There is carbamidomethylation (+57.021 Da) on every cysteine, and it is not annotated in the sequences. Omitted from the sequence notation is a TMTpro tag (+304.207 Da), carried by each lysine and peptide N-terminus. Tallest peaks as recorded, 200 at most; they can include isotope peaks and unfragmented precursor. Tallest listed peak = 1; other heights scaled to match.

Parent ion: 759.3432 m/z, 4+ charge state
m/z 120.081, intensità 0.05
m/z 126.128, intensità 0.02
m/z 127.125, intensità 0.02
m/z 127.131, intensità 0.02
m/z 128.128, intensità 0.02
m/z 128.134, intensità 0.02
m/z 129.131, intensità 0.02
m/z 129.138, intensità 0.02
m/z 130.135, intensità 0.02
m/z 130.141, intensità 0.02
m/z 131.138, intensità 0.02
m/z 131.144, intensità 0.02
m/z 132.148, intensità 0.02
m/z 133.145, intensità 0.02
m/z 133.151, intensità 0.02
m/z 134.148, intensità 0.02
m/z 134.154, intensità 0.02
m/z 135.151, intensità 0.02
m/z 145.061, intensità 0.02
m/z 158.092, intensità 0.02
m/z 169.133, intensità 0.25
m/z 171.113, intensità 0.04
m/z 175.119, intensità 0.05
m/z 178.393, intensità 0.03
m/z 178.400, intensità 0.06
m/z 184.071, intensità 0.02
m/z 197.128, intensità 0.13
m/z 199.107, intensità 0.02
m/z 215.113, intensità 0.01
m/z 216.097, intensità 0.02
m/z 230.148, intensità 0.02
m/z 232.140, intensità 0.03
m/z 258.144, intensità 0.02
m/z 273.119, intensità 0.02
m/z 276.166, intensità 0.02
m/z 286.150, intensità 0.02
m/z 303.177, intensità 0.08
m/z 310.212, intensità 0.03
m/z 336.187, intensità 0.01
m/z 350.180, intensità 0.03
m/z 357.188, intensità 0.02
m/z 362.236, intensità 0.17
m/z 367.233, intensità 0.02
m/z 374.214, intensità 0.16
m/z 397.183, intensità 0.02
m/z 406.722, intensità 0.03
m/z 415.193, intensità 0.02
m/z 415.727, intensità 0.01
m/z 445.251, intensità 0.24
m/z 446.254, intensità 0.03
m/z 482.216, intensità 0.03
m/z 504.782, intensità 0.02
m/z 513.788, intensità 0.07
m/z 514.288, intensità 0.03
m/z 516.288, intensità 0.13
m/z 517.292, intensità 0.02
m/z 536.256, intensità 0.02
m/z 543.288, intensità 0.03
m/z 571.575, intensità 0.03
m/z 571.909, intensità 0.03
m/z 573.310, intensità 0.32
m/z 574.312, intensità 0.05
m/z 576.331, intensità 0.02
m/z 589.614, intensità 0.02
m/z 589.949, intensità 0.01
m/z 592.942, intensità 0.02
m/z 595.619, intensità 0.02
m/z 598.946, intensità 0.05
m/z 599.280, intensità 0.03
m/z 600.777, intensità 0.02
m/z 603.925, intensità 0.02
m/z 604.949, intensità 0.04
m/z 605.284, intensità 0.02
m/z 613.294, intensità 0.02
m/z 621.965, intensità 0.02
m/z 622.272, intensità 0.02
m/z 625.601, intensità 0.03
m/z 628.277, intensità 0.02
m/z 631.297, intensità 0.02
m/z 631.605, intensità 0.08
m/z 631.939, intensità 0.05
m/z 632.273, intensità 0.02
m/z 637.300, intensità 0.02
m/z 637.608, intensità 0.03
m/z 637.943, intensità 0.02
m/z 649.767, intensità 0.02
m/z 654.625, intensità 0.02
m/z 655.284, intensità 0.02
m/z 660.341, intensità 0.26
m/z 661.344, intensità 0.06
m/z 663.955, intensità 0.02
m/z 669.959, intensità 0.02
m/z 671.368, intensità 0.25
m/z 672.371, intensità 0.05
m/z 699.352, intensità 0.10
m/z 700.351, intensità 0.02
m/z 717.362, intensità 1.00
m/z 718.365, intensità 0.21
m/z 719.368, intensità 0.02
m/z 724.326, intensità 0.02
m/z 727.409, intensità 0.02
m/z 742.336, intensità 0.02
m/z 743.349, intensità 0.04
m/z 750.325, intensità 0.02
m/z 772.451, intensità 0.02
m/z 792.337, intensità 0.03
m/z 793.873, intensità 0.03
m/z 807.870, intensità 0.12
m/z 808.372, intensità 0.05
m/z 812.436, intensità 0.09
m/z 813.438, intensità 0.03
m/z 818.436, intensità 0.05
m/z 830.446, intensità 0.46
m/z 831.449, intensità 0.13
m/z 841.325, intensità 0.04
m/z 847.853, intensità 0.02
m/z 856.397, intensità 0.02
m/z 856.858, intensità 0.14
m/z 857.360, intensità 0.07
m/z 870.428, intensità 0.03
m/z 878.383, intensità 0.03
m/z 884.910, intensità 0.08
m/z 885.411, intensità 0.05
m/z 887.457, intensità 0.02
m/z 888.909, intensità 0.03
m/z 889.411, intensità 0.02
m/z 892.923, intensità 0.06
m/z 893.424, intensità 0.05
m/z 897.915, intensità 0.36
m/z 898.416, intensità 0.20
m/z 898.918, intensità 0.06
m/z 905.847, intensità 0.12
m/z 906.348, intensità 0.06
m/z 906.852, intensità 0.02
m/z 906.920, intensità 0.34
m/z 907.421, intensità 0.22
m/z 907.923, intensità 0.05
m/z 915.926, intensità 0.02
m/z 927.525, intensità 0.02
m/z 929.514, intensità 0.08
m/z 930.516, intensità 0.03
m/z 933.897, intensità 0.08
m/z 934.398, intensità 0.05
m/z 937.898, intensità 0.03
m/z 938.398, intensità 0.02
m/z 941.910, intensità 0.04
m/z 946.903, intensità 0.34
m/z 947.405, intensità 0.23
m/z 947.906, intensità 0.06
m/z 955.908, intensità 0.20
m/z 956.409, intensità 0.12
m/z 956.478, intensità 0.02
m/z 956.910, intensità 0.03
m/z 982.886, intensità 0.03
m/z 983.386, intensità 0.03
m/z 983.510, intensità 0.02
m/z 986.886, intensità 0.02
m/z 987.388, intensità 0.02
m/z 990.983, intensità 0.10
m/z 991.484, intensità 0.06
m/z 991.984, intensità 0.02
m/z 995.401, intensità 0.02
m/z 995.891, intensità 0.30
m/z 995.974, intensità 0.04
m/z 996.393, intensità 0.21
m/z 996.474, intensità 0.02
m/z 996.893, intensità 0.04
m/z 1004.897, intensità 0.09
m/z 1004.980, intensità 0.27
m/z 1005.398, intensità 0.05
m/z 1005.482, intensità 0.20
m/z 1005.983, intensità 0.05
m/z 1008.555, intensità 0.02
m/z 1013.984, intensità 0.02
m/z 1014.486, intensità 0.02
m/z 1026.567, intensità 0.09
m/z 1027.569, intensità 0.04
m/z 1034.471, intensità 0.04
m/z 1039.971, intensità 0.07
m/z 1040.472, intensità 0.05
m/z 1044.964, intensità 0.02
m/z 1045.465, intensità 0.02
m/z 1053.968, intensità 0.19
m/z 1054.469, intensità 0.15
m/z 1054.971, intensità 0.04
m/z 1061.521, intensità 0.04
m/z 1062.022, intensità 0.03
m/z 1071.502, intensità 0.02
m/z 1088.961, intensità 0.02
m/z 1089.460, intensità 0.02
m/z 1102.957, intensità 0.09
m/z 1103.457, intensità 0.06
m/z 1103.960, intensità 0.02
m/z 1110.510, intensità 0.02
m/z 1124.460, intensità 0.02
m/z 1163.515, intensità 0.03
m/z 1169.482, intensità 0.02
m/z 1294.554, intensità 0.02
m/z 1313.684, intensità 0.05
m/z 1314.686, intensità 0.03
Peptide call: GPPDFS[Phospho]S[Phospho]DEEREPTPVLGSGAAAAGR
How sure: secure
Chemical formula: C116[13C]7H195N33[15N]2O50P2
Intensity explained: 59%
Backbone bonds with an ion: 17 of 25
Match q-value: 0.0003
Species: Homo sapiens
Measured neutral mass: 3033.344 Da
Order not shown by the fragments: P2-D4, S6-R11, P13-T14
Identified fragments:
Imm-F	120.08
reporter ion	126.13
reporter ion	127.13
reporter ion	127.13
reporter ion	128.13
reporter ion	128.13
reporter ion	129.13
reporter ion	129.14
reporter ion	130.14
reporter ion	130.14
reporter ion	131.14
reporter ion	131.14
reporter ion	132.15
reporter ion	133.15
reporter ion	133.15
reporter ion	134.15
reporter ion	134.15
reporter ion	135.15
internal GS	145.06
y1-NH3+	158.09
internal PV-CO	169.13
internal LG	171.11
y1+	175.12
internal PV	197.13
internal PT	199.11
y2-NH3+	215.11
internal SGA	216.10
y2+	232.14
internal LGS	258.14
internal GSGA	273.12
y3-NH3+	286.15
y3+	303.18
internal PVL	310.21
y9-H2O++	350.18
y4-NH3+	357.19
b1+	362.24
internal PVLG	367.23
y4+	374.21
internal EER-H2O	397.18
y10-H2O++	406.72
internal EER	415.19
y10++	415.73
y5+	445.25
y5+ isotope	446.25
y12-H2O++	504.78
y12++	513.79
y12++ isotope	514.29
y6+	516.29
y6+ isotope	517.29
y7+	573.31
y7+ isotope	574.31
y8+	660.34
y8+ isotope	661.34
b4+	671.37
b4+ isotope	672.37
y9-H2O+	699.35
y9-H2O+ isotope	700.35
y9+	717.36
y9+ isotope	718.37
y9+ 2nd isotope	719.37
b11-H3PO4++	792.34
y10-H2O+	812.44
y10-H2O+ isotope	813.44
b5+	818.44
y10+	830.45
y10+ isotope	831.45
b11++	841.33
b12-H3PO4++	856.86
b12-H3PO4++ isotope	857.36
b6-H3PO4+	887.46
b12++	905.85
b12++ isotope	906.35
b12++ 2nd isotope	906.85
y11+	929.51
y11+ isotope	930.52
b14-H3PO4++	955.91
b14-H3PO4++ isotope	956.41
b14-H3PO4++ 2nd isotope	956.91
b14-H2O++	995.89
b14-H2O++ isotope	996.39
b14-H2O++ 2nd isotope	996.89
b14++	1004.90
b14++ isotope	1005.40
y12-H2O+	1008.56
y12+	1026.57
y12+ isotope	1027.57
b16-H3PO4++	1053.97
b16-H3PO4++ isotope	1054.47
b16-H3PO4++ 2nd isotope	1054.97
b16++	1102.96
b16++ isotope	1103.46
b16++ 2nd isotope	1103.96
b17-H3PO4++	1110.51
b8-H3PO4+	1169.48

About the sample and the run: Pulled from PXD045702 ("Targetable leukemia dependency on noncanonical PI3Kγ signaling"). This sample is of Homo sapiens origin. Conditions of this sample: extract: phosphopeptide enrichment (Fe-NTA). The peptides result from digestion with trypsin. For these measurements the instrument was Orbitrap Fusion Lumos and fragmentation was done by HCD.